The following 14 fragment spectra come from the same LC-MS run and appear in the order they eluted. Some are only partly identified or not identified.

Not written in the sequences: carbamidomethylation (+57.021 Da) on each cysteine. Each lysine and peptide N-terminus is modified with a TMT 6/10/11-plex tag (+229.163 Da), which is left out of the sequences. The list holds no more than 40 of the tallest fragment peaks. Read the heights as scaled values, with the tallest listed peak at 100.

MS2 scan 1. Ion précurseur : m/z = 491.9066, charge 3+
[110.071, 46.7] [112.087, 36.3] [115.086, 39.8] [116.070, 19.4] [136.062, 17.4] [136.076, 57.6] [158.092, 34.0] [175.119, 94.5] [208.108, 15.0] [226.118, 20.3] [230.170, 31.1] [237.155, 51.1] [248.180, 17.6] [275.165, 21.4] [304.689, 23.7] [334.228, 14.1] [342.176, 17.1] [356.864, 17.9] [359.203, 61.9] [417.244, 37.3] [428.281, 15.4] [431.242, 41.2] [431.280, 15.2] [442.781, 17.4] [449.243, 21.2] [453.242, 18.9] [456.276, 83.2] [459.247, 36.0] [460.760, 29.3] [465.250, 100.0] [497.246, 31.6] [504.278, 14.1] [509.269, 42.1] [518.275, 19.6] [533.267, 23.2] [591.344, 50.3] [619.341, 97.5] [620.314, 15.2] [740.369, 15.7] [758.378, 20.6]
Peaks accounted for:
  112.087 immonium R-NH3
  136.076 immonium Y
  158.092 y1-NH3
  175.119 y1
  226.118 internal PQ
  230.170 intact tag
  237.155 b2^2+
  342.176 y3-NH3
  359.203 y3
  431.242 b5^2+
  456.276 b2-NH3
  459.247 p-H3PO4^3+
  509.269 b7-H3PO4^2+
  619.341 b3-NH3
  740.369 y7-H3PO4
Matches:
1) SRYPQSS(ph)PSR, probable
2) SRYPQS(ph)SPSR, outside chance
Modifications: phosphorylation on S7

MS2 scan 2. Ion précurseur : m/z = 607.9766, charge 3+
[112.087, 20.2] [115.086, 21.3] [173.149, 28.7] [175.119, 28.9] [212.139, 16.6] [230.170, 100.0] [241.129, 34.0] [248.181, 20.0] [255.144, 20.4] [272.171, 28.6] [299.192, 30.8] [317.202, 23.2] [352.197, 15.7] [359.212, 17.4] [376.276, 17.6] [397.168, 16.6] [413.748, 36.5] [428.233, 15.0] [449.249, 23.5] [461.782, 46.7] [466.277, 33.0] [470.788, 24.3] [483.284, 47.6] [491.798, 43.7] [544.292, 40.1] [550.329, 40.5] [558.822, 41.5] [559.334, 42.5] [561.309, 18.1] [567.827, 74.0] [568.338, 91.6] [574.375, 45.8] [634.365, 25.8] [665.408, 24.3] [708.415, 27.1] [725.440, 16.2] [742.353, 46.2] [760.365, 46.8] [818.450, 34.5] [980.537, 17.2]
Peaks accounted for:
  112.087 immonium R-NH3
  175.119 y1
  230.170 intact tag
  255.144 y2-NH3
  272.171 y2
  359.212 b1
  428.233 b2-H3PO4
  483.284 y8-NH3^2+
  491.798 y8^2+
  708.415 y6-NH3
  725.440 y6
  742.353 b6-H3PO4
Matches:
1) ES(ph)AGADTRPTVRPR, probable
Modifications: phosphorylation on S2

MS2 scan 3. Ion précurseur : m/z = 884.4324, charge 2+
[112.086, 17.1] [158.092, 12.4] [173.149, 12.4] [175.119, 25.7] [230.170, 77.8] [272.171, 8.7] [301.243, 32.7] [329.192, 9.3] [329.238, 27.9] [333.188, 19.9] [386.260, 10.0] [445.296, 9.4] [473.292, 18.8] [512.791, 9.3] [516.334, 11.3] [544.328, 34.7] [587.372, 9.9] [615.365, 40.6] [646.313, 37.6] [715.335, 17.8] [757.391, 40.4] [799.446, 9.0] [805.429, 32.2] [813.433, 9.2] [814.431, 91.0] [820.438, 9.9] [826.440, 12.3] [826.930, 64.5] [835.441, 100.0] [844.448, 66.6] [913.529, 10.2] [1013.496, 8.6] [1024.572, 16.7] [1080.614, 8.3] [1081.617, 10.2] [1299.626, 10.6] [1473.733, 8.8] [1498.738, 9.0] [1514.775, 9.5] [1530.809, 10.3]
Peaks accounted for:
  112.086 immonium R-NH3
  158.092 y1-NH3
  175.119 y1
  230.170 intact tag
  301.243 a1
  329.238 b1
  333.188 y3
  386.260 b2
  445.296 a3
  473.292 b3
  512.791 b9-H3PO4^2+
  516.334 a4
  544.328 b4
  587.372 a5
  615.365 b5
  646.313 y6
  715.335 y7-H3PO4
  799.446 b7
  835.441 p-H3PO4^2+
  1024.572 b9-H3PO4
Matches:
1) VGSAAPSRS(ph)PSETGR, secure
Modifications: phosphorylation on S9

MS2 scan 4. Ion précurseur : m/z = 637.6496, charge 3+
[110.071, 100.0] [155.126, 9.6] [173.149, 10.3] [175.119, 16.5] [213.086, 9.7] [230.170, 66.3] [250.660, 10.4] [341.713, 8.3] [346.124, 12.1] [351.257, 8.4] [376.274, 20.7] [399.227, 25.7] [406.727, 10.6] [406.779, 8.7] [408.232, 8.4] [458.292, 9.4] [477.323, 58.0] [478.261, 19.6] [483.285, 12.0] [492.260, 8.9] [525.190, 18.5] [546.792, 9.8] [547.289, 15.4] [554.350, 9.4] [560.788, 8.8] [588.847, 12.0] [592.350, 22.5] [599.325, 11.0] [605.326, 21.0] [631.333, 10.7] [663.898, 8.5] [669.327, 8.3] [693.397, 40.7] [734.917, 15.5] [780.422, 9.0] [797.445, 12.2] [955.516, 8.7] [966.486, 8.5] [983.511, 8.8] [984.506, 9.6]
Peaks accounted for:
  110.071 immonium H
  230.170 intact tag
  250.660 b2^2+
  341.713 b4-H3PO4^2+
  376.274 y1
  399.227 b5-H3PO4^2+
  406.727 y5-H2O^2+
  477.323 y2
  483.285 b2-NH3
  492.260 b7-H3PO4^2+
  560.788 b8-H3PO4^2+
  592.350 y3
  693.397 y4
  797.445 b5-H3PO4
  983.511 b7-H3PO4
  984.506 b7-H3PO4 13C
Matches:
1) NRLS(ph)DGEHTDTK, secure
Modifications: phosphorylation on S4

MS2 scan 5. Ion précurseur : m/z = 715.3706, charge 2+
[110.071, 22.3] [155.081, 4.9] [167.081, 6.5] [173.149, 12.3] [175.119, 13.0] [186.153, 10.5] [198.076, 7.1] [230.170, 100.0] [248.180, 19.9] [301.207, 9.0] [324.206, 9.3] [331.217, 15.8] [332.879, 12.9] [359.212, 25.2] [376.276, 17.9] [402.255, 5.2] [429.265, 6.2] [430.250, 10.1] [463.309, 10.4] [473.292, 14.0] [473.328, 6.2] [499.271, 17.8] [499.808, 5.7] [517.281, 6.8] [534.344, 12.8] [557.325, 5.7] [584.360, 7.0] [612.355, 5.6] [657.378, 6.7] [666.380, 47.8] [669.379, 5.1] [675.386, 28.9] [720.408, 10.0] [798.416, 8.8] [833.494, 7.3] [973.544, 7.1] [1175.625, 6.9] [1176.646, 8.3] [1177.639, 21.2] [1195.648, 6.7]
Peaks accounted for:
  230.170 intact tag
  331.217 a1
  359.212 b1
  376.276 y1
  402.255 a2
  430.250 b2
  463.309 y2
  499.271 b3-H3PO4
  534.344 y3
  612.355 b4-H3PO4
  666.380 p-H3PO4^2+
  669.379 b5-H3PO4
  720.408 y5
  798.416 b6-H3PO4
  833.494 y6
  973.544 y8-H3PO4
Matches:
1) EAS(ph)LGEASK, secure
Modifications: phosphorylation on S3

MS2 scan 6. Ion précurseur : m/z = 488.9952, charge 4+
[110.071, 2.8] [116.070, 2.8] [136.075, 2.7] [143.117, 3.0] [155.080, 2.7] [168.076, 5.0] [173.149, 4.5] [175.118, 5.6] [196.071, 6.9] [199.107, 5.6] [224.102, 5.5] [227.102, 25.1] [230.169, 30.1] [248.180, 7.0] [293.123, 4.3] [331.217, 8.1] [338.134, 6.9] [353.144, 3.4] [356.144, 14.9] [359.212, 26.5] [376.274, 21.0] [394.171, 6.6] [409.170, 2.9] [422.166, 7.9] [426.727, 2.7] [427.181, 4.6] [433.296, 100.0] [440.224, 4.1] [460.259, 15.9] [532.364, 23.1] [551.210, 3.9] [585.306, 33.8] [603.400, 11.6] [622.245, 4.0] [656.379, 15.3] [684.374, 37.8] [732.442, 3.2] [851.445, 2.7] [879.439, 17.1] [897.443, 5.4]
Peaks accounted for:
  155.080 internal GP
  199.107 internal EP-CO
  227.102 internal EP
  230.169 intact tag
  331.217 a1
  338.134 internal PEE-H2O
  356.144 internal PEE
  359.212 b1
  376.274 y1
  427.181 internal PEEA
  433.296 y2
  460.259 a2
  532.364 y3
  585.306 b3
  603.400 y4
  656.379 a4
  684.374 b4
  732.442 y5
  897.443 b7-H3PO4
Matches:
1) EEPVSS(ph)GPEEAVGK, favoured
2) EEPVS(ph)SGPEEAVGK, outside chance

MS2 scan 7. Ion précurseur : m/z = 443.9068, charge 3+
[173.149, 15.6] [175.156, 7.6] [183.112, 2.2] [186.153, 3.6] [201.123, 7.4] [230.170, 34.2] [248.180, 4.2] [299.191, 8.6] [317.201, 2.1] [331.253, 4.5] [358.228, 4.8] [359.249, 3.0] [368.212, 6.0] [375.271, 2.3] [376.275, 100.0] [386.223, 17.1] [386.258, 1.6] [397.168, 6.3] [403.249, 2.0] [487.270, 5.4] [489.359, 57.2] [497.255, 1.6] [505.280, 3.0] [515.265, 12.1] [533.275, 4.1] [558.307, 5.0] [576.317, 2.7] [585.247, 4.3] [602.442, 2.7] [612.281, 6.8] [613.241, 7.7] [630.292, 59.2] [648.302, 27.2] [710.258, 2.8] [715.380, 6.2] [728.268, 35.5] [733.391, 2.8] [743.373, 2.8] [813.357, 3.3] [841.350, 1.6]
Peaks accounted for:
  230.170 intact tag
  317.201 b1
  359.249 y1-NH3
  376.275 y1
  386.223 b2-H3PO4
  489.359 y2
  515.265 b3-H3PO4
  585.247 a3
  602.442 y3
  613.241 b3
  630.292 b4-H3PO4
  710.258 b4-H2O
  728.268 b4
  743.373 b5-H3PO4
  813.357 a5
  841.350 b5
Matches:
1) SS(ph)EDIIK, uncertain
2) S(ph)SEDIIK, uncertain

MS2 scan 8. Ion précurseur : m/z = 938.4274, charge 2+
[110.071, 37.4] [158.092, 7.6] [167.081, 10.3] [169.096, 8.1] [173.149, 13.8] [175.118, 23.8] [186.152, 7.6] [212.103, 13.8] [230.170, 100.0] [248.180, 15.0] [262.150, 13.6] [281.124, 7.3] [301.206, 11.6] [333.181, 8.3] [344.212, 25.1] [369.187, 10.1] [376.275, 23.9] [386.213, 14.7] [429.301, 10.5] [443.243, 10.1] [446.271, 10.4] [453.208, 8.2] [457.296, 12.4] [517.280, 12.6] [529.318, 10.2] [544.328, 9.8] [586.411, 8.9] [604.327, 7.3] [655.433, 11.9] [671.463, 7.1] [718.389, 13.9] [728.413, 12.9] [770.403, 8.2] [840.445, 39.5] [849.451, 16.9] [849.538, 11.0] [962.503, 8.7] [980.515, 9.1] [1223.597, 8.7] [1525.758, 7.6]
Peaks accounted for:
  158.092 y1-NH3
  175.118 y1
  212.103 internal PGG
  230.170 intact tag
  344.212 b1
  369.187 y4-NH3
  386.213 y4
  429.301 a2
  457.296 b2
  544.328 b3
  980.515 y10-H3PO4
Matches:
1) NISSS(ph)PSVES(ph)LPGGR, outside chance
2) NISS(ph)SPSVES(ph)LPGGR, outside chance
3) NISSS(ph)PS(ph)VESLPGGR, outside chance
4) NISS(ph)S(ph)PSVESLPGGR, outside chance

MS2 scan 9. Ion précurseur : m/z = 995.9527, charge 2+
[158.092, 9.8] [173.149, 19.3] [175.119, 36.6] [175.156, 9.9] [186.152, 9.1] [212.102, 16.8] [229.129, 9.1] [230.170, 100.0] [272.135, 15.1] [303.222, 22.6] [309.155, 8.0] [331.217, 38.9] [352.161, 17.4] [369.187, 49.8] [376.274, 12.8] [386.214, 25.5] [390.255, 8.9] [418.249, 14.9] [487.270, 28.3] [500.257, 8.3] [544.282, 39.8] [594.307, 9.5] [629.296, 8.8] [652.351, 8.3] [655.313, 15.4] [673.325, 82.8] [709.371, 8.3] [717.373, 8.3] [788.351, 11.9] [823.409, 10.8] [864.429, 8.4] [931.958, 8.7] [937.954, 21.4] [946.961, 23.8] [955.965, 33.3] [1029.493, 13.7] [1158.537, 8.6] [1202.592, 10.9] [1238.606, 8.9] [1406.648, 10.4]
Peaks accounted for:
  158.092 y1-NH3
  175.119 y1
  212.102 internal PN
  230.170 intact tag
  272.135 y2-NH3
  303.222 a1
  331.217 b1
  369.187 y3-NH3
  386.214 y3
  390.255 a2
  418.249 b2
  544.282 y5
  652.351 b4
  655.313 y6-H2O
  673.325 y6
  788.351 y7
  864.429 b6-H3PO4
  946.961 p-H3PO4^2+
  1029.493 y9
  1158.537 y10
  1406.648 b11-H3PO4
Matches:
1) TSSFT(ph)EQLDEGTPNR, favoured
2) TSS(ph)FTEQLDEGTPNR, outside chance

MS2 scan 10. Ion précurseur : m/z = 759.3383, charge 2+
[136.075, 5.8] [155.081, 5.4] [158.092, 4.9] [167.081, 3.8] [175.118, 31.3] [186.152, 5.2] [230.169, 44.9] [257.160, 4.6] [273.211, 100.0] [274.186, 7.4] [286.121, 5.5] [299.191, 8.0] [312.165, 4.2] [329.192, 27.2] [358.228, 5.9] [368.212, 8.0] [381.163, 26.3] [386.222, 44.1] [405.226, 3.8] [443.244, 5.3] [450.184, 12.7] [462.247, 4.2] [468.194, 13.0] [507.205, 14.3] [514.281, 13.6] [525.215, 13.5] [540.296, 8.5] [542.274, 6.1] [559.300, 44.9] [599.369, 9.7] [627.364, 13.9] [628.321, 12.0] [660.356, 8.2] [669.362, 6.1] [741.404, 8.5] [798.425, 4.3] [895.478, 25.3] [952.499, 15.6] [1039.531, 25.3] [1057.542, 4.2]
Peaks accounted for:
  158.092 y1-NH3
  175.118 y1
  230.169 intact tag
  257.160 y2-NH3
  274.186 y2
  405.226 y3
  462.247 y4
  542.274 y5-NH3
  559.300 y5
  628.321 y6-H3PO4
Matches:
1) DSVTCS(ph)PGMVR, probable
2) DSVT(ph)CSPGMVR, outside chance
3) DS(ph)VTCSPGMVR, outside chance
Modifications: phosphorylation on S6

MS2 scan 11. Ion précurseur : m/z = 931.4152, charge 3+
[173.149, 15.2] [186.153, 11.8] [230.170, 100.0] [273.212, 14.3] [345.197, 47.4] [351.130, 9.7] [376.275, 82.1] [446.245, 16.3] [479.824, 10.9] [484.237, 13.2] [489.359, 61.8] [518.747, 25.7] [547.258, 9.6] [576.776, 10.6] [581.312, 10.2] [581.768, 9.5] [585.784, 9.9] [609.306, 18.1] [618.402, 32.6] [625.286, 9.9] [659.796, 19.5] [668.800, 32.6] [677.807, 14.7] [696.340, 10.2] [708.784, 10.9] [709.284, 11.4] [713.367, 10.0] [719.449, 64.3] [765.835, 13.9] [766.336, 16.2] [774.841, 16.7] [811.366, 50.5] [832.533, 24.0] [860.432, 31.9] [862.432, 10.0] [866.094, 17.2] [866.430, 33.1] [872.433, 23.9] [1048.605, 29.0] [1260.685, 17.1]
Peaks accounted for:
  230.170 intact tag
  345.197 b1
  376.275 y1
  446.245 b2
  484.237 b6^2+
  489.359 y2
  518.747 b7-H3PO4^2+
  547.258 b8-H3PO4^2+
  581.312 a3
  609.306 b3
  618.402 y3
  696.340 b4
  719.449 y4
  811.366 b5
  832.533 y5
  1048.605 y7
  1260.685 y9
Matches:
1) DTYSDRS(ph)GSSS(ph)PDSEITELK, favoured
2) DTYSDRS(ph)GSS(ph)SPDSEITELK, outside chance
3) DTYSDRS(ph)GS(ph)SSPDSEITELK, outside chance

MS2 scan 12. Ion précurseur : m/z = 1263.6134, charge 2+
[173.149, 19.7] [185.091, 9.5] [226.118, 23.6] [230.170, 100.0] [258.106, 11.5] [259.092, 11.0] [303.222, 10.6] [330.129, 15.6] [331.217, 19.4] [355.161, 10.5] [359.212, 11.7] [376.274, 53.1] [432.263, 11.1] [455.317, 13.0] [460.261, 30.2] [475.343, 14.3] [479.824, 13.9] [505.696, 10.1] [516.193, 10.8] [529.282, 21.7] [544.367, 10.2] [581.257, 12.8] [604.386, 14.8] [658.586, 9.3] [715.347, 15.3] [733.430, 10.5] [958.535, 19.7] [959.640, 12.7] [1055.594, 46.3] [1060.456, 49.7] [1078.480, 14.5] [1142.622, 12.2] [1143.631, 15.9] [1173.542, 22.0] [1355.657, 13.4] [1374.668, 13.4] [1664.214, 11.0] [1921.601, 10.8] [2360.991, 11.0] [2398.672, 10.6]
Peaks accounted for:
  185.091 internal SP
  226.118 internal PQ
  230.170 intact tag
  258.106 internal QE
  259.092 internal EE
  303.222 a1
  331.217 b1
  355.161 internal PQE
  376.274 y1
  432.263 a2
  460.261 b2
  475.343 y2
  529.282 b3-H3PO4
  581.257 internal PPQEE
  604.386 y3
  715.347 b5-H3PO4
  733.430 y4
  958.535 y6
  1055.594 y7
  1060.456 b8-H3PO4
  1142.622 y8
  1143.631 y8 13C
  1173.542 b9-H3PO4
Matches:
1) TES(ph)GEETDLISPPQEEVK, secure
Modifications: phosphorylation on S3

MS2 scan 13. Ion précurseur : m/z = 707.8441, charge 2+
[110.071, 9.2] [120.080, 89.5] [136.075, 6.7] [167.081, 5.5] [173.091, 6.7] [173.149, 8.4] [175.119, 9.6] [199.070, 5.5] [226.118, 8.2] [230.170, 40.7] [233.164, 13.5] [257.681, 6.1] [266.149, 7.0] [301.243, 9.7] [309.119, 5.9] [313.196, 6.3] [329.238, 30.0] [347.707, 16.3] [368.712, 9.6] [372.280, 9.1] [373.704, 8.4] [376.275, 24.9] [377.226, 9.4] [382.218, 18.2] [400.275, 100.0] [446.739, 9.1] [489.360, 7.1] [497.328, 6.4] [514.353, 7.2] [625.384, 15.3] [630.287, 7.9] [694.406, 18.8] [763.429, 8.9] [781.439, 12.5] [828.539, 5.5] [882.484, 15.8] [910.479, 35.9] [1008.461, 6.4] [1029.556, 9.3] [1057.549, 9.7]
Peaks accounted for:
  120.080 immonium F
  226.118 internal PQ
  230.170 intact tag
  301.243 a1
  329.238 b1
  372.280 a2
  400.275 b2
  497.328 b3
  625.384 b4
  694.406 b5-H3PO4
  781.439 b6-H3PO4
  910.479 b7-H3PO4
  1008.461 b7
  1057.549 b8-H3PO4
Matches:
1) VAPQS(ph)SEFIGA, probable
2) VAPQSS(ph)EFIGA, outside chance
Modifications: phosphorylation on S5

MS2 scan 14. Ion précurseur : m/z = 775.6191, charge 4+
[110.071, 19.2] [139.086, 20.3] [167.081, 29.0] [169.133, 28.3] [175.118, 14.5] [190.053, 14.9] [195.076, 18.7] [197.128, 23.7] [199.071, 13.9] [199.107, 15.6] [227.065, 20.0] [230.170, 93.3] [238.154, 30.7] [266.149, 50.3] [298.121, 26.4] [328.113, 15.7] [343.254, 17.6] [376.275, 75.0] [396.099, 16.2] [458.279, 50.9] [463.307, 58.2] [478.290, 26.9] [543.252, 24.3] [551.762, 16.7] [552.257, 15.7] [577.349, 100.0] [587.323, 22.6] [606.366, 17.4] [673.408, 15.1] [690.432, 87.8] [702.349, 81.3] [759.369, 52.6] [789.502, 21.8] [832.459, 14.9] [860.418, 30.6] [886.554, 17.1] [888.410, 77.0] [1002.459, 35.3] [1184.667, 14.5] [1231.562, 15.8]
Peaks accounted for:
  169.133 internal PV-CO
  197.128 internal PV
  230.170 intact tag
  343.254 b1
  376.275 y1
  396.099 internal PMS(ph)
  458.279 b2
  463.307 y2
  478.290 y7-H3PO4^2+
  577.349 y3
  587.323 b3
  673.408 y4-NH3
  690.432 y4
  702.349 b4
  759.369 b5
  789.502 y5
  860.418 a6
  886.554 y6
  888.410 b6
  1002.459 b7
  1231.562 b9
Matches:
1) IDEDGENTQIEDTEPMS(ph)PVLNSK, probable
Modifications: phosphorylation on S17

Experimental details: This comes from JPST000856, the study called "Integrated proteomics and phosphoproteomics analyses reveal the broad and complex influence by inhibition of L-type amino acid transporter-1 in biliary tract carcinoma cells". The sample was obtained from Homo sapiens. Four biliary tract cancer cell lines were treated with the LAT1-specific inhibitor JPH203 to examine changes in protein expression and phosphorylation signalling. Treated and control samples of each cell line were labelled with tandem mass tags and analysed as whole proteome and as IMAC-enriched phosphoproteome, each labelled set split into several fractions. Conditions of this sample: strain: HuCCT1; material: biliary tract cancer cells; extract: IMAC phosphopeptide enrichment. The protease here was trypsin. Acquisition was done on Q Exactive.